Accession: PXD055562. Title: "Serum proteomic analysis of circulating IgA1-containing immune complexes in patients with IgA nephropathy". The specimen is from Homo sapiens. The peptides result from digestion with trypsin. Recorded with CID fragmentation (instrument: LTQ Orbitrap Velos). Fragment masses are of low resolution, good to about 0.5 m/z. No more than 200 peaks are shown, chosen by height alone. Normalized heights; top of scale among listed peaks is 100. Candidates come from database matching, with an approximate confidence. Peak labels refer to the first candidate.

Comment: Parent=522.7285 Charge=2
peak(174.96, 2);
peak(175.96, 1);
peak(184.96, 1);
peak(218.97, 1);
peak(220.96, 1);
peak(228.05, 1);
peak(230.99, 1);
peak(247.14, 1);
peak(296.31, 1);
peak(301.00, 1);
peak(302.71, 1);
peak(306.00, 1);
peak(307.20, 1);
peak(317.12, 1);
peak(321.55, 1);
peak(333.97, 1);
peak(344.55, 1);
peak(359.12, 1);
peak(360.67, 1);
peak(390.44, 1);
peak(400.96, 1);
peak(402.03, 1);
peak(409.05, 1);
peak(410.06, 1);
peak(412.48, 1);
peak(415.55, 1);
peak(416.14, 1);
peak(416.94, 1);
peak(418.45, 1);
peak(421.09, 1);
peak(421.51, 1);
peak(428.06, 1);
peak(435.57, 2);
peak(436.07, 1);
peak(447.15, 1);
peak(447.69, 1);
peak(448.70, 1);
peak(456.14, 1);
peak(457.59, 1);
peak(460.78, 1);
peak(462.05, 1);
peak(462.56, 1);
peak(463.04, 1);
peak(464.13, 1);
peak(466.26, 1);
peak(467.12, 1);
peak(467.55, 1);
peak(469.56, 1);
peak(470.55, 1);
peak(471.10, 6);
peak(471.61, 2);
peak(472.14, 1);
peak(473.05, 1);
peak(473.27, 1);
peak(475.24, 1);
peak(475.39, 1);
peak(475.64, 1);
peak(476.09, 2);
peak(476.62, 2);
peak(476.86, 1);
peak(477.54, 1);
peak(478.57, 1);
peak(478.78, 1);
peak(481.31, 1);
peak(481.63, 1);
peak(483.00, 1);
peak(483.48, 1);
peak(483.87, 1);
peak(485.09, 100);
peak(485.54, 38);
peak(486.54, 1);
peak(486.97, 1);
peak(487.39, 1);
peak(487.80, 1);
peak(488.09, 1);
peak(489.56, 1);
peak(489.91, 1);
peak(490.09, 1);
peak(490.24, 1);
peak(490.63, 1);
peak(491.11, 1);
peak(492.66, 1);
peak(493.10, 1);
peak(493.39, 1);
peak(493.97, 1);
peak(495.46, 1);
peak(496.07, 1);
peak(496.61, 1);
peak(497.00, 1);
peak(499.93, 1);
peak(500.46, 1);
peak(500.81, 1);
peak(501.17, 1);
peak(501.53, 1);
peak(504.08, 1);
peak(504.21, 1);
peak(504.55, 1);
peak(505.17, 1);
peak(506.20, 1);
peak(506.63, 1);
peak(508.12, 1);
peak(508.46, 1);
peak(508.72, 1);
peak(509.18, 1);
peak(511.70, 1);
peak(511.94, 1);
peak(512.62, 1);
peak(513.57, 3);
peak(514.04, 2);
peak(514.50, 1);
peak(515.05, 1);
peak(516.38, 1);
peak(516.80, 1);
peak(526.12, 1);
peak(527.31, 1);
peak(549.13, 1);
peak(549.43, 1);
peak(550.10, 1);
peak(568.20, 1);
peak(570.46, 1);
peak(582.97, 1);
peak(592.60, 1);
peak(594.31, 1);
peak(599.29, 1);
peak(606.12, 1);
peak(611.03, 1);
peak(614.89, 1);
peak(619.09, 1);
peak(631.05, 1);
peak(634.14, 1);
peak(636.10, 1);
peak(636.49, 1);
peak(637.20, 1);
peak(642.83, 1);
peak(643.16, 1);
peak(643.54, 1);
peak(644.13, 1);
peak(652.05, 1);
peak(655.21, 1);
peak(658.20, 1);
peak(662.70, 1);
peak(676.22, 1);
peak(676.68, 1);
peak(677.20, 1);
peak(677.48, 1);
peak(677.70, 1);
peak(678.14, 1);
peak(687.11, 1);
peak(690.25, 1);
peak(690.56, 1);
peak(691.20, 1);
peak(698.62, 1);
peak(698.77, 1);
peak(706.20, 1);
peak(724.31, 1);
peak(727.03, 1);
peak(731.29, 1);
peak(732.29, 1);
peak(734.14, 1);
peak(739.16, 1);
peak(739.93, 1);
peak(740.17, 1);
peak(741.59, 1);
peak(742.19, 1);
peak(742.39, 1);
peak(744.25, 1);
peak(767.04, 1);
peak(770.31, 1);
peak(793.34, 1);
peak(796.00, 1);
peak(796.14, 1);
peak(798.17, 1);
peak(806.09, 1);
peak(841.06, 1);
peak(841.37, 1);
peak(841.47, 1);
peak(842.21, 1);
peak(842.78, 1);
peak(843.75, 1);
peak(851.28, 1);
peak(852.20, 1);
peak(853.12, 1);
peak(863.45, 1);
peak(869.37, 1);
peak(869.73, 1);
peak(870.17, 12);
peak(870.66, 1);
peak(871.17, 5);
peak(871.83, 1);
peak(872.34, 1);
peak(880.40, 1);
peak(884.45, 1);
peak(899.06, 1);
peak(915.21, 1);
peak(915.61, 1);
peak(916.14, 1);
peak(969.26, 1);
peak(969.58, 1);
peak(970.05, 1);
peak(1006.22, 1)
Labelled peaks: 870.17 is b8+ | 485.09 is b9++ +V | 476.09 is b9-H2O++ | 513.57 is prec-H2O++
Peptide: KGDTFSCMVG (60%)